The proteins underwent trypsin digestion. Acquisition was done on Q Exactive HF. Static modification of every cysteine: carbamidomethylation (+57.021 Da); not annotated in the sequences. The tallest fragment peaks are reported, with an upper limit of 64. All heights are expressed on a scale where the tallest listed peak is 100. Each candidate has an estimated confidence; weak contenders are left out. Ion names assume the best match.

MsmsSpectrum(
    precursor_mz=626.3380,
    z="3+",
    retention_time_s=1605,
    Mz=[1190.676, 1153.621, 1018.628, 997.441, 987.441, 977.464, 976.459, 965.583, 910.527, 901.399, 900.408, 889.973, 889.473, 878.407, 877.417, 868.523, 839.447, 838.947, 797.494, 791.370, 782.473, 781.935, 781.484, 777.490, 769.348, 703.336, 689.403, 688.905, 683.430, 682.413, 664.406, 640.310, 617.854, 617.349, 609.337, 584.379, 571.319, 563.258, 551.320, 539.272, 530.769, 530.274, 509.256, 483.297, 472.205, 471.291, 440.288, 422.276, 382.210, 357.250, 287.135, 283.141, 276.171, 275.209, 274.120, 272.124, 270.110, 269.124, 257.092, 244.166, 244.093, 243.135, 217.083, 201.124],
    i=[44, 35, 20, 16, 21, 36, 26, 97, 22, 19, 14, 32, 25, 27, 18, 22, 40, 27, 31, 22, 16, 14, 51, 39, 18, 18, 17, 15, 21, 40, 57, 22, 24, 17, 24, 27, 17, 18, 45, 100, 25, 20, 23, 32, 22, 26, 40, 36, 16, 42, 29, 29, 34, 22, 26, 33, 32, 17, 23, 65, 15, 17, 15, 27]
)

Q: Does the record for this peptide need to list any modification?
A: Yes. To be listed: deamidation on N9.

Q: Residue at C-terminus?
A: Lysine (K)

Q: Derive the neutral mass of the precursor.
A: Subtract 1.00728 from the m/z and multiply the result by 3: 1875.992 Da.

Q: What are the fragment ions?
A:
201.124	b2
275.209	y2
422.276	y3
551.320	y4
664.406	y5
777.490	y6
838.947	y16++
839.447	y16++ isotope
889.473	y17++
889.973	y17++ isotope
987.441	b11
1018.628	y9
1190.676	y11

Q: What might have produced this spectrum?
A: VTDADGKGN[Deamidated]GAIIIEFKK
Assignment confidence: very likely

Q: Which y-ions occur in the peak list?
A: y2, y3, y4, y5, y6, y9, y11, y16 and y17.

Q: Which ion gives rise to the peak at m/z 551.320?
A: The peak at m/z 551.320 is the ion y4, which here means the last 4 residues (EFKK), charge 1+.